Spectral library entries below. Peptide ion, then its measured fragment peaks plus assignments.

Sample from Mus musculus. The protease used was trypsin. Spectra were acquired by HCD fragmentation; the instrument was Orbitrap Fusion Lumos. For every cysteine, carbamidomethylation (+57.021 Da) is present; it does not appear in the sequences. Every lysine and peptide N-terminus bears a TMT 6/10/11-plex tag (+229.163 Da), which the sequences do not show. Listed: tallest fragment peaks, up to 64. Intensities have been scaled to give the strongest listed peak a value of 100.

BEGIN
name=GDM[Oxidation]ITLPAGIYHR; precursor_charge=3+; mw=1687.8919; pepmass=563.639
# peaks
(139.086,35%)
(141.102,8%) PA-CO internal
(169.097,5%) PA internal
(175.119,15%) y1
(178.204,10%)
(216.098,4%)
(226.082,5%)
(226.119,7%) PAG internal
(230.170,12%) intact tag
(252.145,4%)
(275.131,10%)
(285.676,10%)
(295.151,5%) y2-NH3
(301.130,5%) YH internal
(311.208,6%)
(312.178,4%) y2
(341.192,11%)
(350.198,13%)
(373.191,12%)
(376.276,12%)
(378.166,5%)
(382.197,13%)
(402.219,26%) b2
(407.222,8%) y7²⁺
(433.297,22%)
(458.215,5%) y3-NH3
(475.241,11%) y3
(485.256,11%) b3-CH4SO
(490.319,58%)
(516.245,14%)
(549.254,54%) b3
(570.345,5%)
(598.340,9%) b4-CH4SO
(601.347,9%)
(618.377,11%)
(629.329,45%)
(634.343,9%) a4
(639.325,4%) PAGIYH internal
(645.347,31%) y5
(655.361,6%)
(662.338,19%) b4
(671.392,6%)
(681.377,17%)
(698.369,4%)
(699.387,17%) b5-CH4SO
(714.418,5%)
(715.394,6%)
(716.384,38%) y6
(719.359,6%)
(732.420,8%)
(735.391,4%) a5
(742.414,27%)
(745.375,25%) b5-H2O
(763.386,23%) b5
(784.476,5%)
(796.411,9%) y7-NH3
(811.435,8%)
(812.472,5%) b6-CH4SO
(813.436,100%) y7
(829.445,10%)
(848.475,5%) a6
(876.470,6%) b6
(926.520,10%) y8
(957.504,5%)
END
Est. probability: 0.99

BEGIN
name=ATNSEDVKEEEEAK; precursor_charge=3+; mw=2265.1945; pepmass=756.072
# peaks
(155.126,6%)
(175.119,6%)
(178.199,25%)
(178.205,29%)
(230.170,71%) intact tag
(244.093,6%)
(273.212,11%) a1
(301.207,17%) b1
(376.276,20%) y1
(402.255,8%) b2
(447.313,22%) y2
(516.297,9%) b3
(576.355,16%) y3
(652.366,11%) b8²⁺
(660.874,14%) y7²⁺
(687.382,7%) y4-H2O
(705.397,19%) y4
(710.408,54%) y8²⁺
(716.888,11%) b9²⁺
(732.373,11%) b5
(741.398,6%)
(750.069,20%) p-H2O³⁺
(767.412,6%)
(767.921,9%) y9²⁺
(781.408,10%) b10²⁺
(831.933,7%)
(834.441,18%) y5
(845.929,9%) b11²⁺
(847.398,72%) b6
(874.481,8%)
(875.959,10%) y11²⁺
(896.454,6%)
(910.451,19%) b12²⁺
(932.981,7%) y12²⁺
(945.972,11%) b13²⁺
(946.468,14%) b7
(954.975,12%)
(960.511,8%)
(961.512,10%)
(962.515,12%)
(963.484,26%) y6
(983.504,24%) y13²⁺
(1019.022,25%)
(1032.542,6%)
(1033.550,6%)
(1046.030,19%)
(1047.537,23%)
(1054.541,65%)
(1056.545,100%)
(1118.583,7%)
(1119.582,8%)
(1120.585,12%)
(1146.598,6%)
(1203.618,9%)
(1261.684,7%)
(1264.688,5%)
(1265.693,9%)
(1320.736,5%) y7
(1879.901,6%)
(1949.949,9%)
(1951.943,13%)
(1953.947,8%)
(1955.965,6%)
(1957.962,15%)
END
Est. probability: 0.99